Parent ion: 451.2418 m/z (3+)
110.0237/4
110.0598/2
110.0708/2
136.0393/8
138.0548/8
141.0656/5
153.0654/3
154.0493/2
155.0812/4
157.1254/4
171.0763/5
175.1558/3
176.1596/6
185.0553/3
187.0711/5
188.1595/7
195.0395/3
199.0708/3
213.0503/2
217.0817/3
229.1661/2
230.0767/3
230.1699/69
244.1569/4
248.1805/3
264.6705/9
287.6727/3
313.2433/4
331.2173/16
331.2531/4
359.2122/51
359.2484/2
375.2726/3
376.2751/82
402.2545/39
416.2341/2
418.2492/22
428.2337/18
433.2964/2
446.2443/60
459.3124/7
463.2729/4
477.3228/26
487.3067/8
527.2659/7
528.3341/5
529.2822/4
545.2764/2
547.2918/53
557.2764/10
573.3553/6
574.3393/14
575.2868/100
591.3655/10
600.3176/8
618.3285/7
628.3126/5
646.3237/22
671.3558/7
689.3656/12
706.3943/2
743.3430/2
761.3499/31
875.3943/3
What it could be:
  (tmt)-ESEADNTK(tmt) (confident)
Modified residues: a TMT 6/10/11-plex tag on the N-terminus and a TMT 6/10/11-plex tag on K8
Chemical formula: C50[13C]8H96N12[15N]2O22
Share of listed intensity explained: 77%
Bonds covered: 7 of 7
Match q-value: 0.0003
Protein's organism: Homo sapiens
Measured neutral mass: 1350.704 Da
Residues the ladder does not order: none
Assignments: internal AD 187.0711, internal SE-H2O 199.0708, internal SE 217.0817, internal DN 230.0767, cleaved tag 230.1699, y(3)-NH3(2+) 287.6727, a(1) 331.2173, b(1) 359.2122, y(1)-NH3 359.2484, y(1) 376.2751, a(2) 418.2492, b(2)-H2O 428.2337, b(2) 446.2443, y(2)-H2O 459.3124, y(2) 477.3228, a(3) 547.2918, b(3)-H2O 557.2764, y(3)-H2O 573.3553, y(3)-NH3 574.3393, b(3) 575.2868, y(3) 591.3655, a(4) 618.3285, b(4)-H2O 628.3126, b(4) 646.3237, y(4)-NH3 689.3656, y(4) 706.3943, b(5)-H2O 743.3430, b(5) 761.3499, b(6) 875.3943

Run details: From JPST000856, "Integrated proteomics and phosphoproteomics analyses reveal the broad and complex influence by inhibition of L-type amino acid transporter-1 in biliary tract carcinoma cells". Sample species: Homo sapiens. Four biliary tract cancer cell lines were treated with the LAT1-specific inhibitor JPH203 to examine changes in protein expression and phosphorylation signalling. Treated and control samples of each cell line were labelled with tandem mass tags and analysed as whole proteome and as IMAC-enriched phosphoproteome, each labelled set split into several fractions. The sample: strain: KKU-100; material: biliary tract cancer cells; extract: whole proteome. The digestion used trypsin. Spectra were acquired on Q Exactive.